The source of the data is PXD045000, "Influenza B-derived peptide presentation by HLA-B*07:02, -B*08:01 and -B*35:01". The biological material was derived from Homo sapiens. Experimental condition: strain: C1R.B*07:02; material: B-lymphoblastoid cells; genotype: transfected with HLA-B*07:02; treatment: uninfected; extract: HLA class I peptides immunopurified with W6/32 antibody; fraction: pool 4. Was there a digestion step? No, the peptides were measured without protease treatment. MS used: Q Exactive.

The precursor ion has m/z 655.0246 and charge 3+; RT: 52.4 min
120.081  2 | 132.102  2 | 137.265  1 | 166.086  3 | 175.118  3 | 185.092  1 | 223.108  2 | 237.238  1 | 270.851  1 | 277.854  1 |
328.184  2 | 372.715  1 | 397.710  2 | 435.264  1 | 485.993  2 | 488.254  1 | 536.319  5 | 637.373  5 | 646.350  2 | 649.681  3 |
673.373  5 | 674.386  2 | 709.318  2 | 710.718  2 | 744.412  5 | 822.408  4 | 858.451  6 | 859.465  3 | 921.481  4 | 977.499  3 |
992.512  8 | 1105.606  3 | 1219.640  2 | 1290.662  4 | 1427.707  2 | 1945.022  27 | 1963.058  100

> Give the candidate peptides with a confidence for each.
[-17.0265]-QPDQTRIVALNAHTFLR 0.99

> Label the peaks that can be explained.
m/z 120.081: imm(F)
m/z 175.118: y1
m/z 328.184: y5-H2O++
m/z 372.715: y6++
m/z 435.264: y3
m/z 488.254: b9-NH3++
m/z 536.319: y4
m/z 673.373: y5
m/z 709.318: b6
m/z 744.412: y6
m/z 822.408: b7
m/z 858.451: y7
m/z 921.481: b8
m/z 992.512: b9
m/z 1105.606: b10
m/z 1219.640: b11
m/z 1290.662: b12

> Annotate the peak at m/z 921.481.
The peak at m/z 921.481 is assigned to b8, which represents the first 8 residues (QPDQTRIV), charge 1+.

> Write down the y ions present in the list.
y1, y3, y4, y5, y6 and y7.

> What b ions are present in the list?
b6, b7, b8, b9, b10, b11 and b12.